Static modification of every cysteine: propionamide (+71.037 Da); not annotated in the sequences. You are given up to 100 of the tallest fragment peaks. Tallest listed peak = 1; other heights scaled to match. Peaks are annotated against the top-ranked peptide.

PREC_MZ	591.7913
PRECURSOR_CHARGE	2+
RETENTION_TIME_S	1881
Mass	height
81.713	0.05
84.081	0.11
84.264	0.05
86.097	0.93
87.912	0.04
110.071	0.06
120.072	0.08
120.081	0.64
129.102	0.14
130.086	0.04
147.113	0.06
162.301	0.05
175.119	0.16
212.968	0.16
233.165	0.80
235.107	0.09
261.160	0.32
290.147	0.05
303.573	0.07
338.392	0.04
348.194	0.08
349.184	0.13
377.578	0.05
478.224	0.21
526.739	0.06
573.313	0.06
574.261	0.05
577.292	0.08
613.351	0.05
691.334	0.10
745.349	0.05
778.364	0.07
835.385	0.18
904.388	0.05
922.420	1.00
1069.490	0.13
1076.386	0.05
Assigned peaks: [(86.097, "imm(L/I)"), (120.081, "imm(F)"), (175.119, "y1"), (233.165, "a2"), (235.107, "int(FS)"), (261.160, "b2"), (348.194, "b3"), (349.184, "y3"), (478.224, "y4"), (526.739, "y10-17^2+"), (577.292, "y5"), (691.334, "y6"), (778.364, "y7"), (835.385, "y8"), (922.420, "y9"), (1069.490, "y10")]
Candidates, best first: {"IFSGSNVESSR": "confident, 99%"}
Mods: none; Theoretical neutral mass: 1181.5677 Da; Precursor error: +0.3 ppm; Intensity explained: 78%; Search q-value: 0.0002; Neutral mass: 1181.568 Da; Order not shown by the fragments: none

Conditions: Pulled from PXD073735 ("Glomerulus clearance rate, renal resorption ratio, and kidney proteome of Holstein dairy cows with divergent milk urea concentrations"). The sample material stems from Bos taurus. Sample details: strain: German Holstein; material: kidney cortex and medulla; medium: total mixed ration, 15% crude protein. Proteins were cut into peptides with trypsin. Spectra were acquired on Q Exactive HF.